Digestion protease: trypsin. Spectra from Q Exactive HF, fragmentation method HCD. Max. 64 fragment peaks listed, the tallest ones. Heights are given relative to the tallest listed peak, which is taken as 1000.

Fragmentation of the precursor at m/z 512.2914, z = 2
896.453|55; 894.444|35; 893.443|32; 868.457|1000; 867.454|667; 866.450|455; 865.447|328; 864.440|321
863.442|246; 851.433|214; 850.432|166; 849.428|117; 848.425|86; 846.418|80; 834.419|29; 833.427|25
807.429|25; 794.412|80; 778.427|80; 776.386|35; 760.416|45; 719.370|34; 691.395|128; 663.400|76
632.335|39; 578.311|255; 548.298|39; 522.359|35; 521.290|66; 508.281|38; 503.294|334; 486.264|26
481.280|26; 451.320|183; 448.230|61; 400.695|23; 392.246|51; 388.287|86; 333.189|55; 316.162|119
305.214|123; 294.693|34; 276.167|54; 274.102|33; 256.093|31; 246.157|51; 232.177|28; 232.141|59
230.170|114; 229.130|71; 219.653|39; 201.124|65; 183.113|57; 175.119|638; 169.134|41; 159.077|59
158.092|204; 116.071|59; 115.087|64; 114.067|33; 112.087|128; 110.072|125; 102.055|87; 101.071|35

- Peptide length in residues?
  7 amino acid residues.

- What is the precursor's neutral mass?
  The m/z less the proton mass (1.00728), all multiplied by 2, is 1022.568 Da.

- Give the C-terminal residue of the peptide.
  It is arginine (R).

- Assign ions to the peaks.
    102.055 imm E
  112.087 imm R-NH3
  158.092 y1-NH3
  175.119 y1
  229.130 y2-NH3
  246.157 y2
  305.214 whole tag
  316.162 y3-NH3
  333.189 y3
  392.246 b1
  486.264 y5-NH3
  503.294 y5
  521.290 b2
  578.311 b3
  632.335 y6
  663.400 a4
  691.395 b4
  760.416 b5-H2O
  778.427 b5

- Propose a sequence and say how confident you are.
  [TMTpro]-SEGISAR, probability 0.99

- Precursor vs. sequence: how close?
  m/z (calc) = 512.2913; error = +0.1 ppm.

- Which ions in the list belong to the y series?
  y1, y2, y3, y5 and y6.

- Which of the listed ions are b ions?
  b1, b2, b3, b4 and b5.